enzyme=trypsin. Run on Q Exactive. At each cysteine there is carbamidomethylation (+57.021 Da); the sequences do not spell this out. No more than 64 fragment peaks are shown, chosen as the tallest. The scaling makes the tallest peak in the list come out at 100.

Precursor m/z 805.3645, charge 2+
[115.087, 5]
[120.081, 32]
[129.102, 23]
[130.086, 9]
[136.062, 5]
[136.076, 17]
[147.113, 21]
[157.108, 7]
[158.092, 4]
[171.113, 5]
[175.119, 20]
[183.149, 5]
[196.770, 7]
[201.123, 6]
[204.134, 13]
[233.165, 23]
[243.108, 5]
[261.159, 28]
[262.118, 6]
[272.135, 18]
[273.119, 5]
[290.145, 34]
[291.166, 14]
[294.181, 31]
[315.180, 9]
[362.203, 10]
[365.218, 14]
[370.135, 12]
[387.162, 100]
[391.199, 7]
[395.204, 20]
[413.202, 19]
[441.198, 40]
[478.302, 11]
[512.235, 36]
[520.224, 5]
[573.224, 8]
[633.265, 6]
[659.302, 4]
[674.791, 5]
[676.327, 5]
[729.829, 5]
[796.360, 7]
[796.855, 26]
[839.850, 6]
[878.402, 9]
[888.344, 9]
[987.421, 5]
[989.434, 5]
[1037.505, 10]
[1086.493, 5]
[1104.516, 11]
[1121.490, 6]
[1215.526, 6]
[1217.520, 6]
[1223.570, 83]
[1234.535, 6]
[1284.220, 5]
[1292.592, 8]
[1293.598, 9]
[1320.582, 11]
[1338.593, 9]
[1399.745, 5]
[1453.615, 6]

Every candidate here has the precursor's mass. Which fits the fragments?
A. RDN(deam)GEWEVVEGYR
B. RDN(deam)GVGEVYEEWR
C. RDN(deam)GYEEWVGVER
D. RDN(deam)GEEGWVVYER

The answer is RDN(deam)GEWEVVEGYR, option A.

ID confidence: secure, 99%
Peak annotations: 175.119 (y1 +R) | 395.204 (y3 +GY) | 1037.505 (y8) | 1223.570 (y10 +GE) | 1338.593 (y11 +N(deam)) | 1453.615 (y12 +D) | 272.135 (b2 +RD) | 387.162 (b3 +N(deam)) | 573.224 (b5 +GE) | 888.344 (b7 +WE) | 987.421 (b8 +V) | 1086.493 (b9 +V) | 1215.526 (b10 +E) | 157.108 (y1-H2O) | 158.092 (y1-NH3) | 1320.582 (y11-H2O) | 370.135 (b3-NH3) | 796.360 (precursor-H2O++) | 796.855 (precursor-NH3++) | 136.076 (immonium Y)